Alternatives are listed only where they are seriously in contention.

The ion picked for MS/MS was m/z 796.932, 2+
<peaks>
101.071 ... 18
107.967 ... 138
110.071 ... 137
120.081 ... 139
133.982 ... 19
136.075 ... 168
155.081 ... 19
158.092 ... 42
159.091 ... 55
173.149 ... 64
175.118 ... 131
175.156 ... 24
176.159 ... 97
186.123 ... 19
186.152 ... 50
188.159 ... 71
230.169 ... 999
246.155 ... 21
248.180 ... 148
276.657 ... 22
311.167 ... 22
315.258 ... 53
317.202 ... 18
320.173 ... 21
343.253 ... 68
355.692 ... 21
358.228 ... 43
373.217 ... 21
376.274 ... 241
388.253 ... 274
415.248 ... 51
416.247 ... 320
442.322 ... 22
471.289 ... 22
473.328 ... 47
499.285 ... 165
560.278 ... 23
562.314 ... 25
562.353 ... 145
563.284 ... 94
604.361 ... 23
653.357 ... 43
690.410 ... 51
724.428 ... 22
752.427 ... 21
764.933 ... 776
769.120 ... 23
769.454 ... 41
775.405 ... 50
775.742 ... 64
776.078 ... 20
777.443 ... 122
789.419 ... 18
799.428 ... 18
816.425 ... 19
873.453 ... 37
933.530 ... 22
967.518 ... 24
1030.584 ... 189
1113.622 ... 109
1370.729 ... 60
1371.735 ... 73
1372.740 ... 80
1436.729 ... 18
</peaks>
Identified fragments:
376.274 → y_1 +K[+229.1629]
562.353 → y_2 +W
690.410 → y_3 +Q
777.443 → y_4 +S
933.530 → y_6 +GV
1030.584 → y_7 +P
416.247 → b_1 +[+229.1629]-W
563.284 → b_2 +M[+15.9949]
816.425 → b_5 +PGV
1113.622 → y_8-CH4SO
499.285 → b_2-CH4SO
653.357 → b_4-CH4SO
752.427 → b_5-CH4SO
967.518 → b_7-CH4SO
388.253 → a_1
764.933 → p-CH4SO++
101.071 → immonium Q
159.091 → immonium W
230.169 → cleaved tag
Interpretation: [+229.1629]-WM[+15.9949]PGVSQWK[+229.1629] (very high)
Elemental formula: C69[13C]8H115N15[15N]2O17S
Calculated monoisotopic mass: 1591.8587 Da
Explained intensity: 61%
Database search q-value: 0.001
Protein's organism: Mus musculus
Observed mass: 1591.849 Da

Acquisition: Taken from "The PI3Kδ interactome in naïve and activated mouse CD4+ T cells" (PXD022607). This sample is of Mus musculus origin. Recorded for this sample: material: CD4+ T cell blasts; extract: streptavidin affinity purification; mixed: p110δ-AviTag vs control pull-down, unstimulated vs TCR-stimulated. The protease here was trypsin. Spectra were recorded on Q Exactive Plus using HCD fragmentation.